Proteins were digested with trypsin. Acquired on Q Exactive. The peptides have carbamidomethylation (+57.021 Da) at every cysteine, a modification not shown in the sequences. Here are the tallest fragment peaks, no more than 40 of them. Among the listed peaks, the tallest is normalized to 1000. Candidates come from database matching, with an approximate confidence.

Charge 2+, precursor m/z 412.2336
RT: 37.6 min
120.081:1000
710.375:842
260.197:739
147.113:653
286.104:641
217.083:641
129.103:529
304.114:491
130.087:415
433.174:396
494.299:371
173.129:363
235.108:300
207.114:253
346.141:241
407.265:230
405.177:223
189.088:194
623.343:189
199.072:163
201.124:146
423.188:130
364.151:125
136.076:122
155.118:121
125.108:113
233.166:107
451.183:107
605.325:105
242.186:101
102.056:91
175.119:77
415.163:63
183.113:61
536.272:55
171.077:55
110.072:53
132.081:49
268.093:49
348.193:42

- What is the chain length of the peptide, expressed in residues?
  The peptide is 7 residues long.

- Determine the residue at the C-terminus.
  K, lysine.

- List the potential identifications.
    LSESFLK, probability 95%

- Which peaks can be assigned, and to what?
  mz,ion
147.113,y1 +K
260.197,y2 +L
407.265,y3 +F
494.299,y4 +S
623.343,y5 +E
710.375,y6 +S
201.124,b2 +LS
129.103,y1-H2O
130.087,y1-NH3
242.186,y2-H2O
605.325,y5-H2O
183.113,b2-H2O
173.129,a2
189.088,int. SE-CO
199.072,int. SE-H2O
207.114,int. SF-CO
217.083,int. SE
235.108,int. SF
286.104,int. SES-H2O
304.114,int. SES
346.141,int. ESF-H2O
348.193,int. SFL
364.151,int. ESF
451.183,int. SESF
102.056,imm(E)
120.081,imm(F)